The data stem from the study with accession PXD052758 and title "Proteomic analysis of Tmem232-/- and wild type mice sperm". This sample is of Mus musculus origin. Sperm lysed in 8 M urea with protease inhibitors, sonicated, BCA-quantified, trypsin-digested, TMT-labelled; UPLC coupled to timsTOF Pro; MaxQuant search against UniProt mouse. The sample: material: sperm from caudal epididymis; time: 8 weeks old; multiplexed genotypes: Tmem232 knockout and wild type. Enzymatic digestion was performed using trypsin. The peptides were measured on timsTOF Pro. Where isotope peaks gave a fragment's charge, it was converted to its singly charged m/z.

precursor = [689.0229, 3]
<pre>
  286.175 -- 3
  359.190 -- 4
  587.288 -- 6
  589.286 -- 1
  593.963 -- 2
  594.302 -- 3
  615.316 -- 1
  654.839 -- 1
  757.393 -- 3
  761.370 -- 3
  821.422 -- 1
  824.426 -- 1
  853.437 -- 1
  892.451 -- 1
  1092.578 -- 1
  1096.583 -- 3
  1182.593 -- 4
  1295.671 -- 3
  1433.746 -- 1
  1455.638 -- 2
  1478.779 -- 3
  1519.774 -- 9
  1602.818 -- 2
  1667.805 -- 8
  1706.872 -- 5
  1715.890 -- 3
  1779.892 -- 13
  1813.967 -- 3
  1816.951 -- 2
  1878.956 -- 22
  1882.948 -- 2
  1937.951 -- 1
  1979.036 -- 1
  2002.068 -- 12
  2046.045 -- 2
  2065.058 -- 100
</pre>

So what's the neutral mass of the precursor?
Using (m/z − 1.00728) × 3, the mass is 2064.047 Da.

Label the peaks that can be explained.
359.190 (y3) | 587.288 (y5) | 757.393 (y7) | 1182.593 (y11) | 1295.671 (y12) | 1519.774 (y14) | 1779.892 (y16) | 593.963 (y16(3+)) | 1878.956 (y17) | 286.175 (b3) | 1096.583 (b10) | 654.839 (b12(2+)) | 1478.779 (b14) | 1706.872 (b16) | 1715.890 (y16-CH4SO) | 615.316 (b6-H2O) | 2065.058 (parent) | 594.302 (y16(3+) iso1)

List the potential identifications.
1. SVVLM[+15.9949]SHLGRPDGIPMPDK - very high, 99%